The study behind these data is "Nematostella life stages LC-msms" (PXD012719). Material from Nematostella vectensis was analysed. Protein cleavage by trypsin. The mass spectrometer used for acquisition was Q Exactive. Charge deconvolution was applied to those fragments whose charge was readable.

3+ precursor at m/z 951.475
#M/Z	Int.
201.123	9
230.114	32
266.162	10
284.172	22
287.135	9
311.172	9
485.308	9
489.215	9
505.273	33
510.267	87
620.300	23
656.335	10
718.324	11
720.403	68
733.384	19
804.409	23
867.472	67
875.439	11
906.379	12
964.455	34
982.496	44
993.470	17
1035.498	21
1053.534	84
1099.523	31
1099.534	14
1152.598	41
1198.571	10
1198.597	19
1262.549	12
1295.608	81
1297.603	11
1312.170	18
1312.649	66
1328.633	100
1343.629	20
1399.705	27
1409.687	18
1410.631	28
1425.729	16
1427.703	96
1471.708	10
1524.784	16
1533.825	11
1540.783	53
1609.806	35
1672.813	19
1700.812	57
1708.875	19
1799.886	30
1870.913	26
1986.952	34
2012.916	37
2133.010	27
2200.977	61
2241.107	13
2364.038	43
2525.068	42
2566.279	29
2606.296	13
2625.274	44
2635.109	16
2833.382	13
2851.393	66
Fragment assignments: 284.172: y2, 510.267: y4, 720.403: y6, 867.472: y7, 982.496: y8, 1053.534: y9, 1152.598: y10, 1425.729: y12, 1524.784: y13, 2566.279: y23, 1312.170: y24 2+, 230.114: b2, 287.135: b3, 1328.633: b13, 1427.703: b14, 1540.783: b15, 1700.812: b16, 1799.886: b17, 1870.913: b18, 993.470: b19 2+, 2133.010: b20, 266.162: y2-H2O, 1295.608: y11-NH3, 2606.296: y24-NH3, 1409.687: b14-H2O, 1399.705: a14, 1672.813: a16
Peptide call: TQGPGGIHQSHLDVLC[+57.0215]VADFPLPEHK
Chance of being right: 0.90
Formula: C126H194N36O38S
Monoisotopic mass: 2851.4075 Da
Observed mass: 2851.403 Da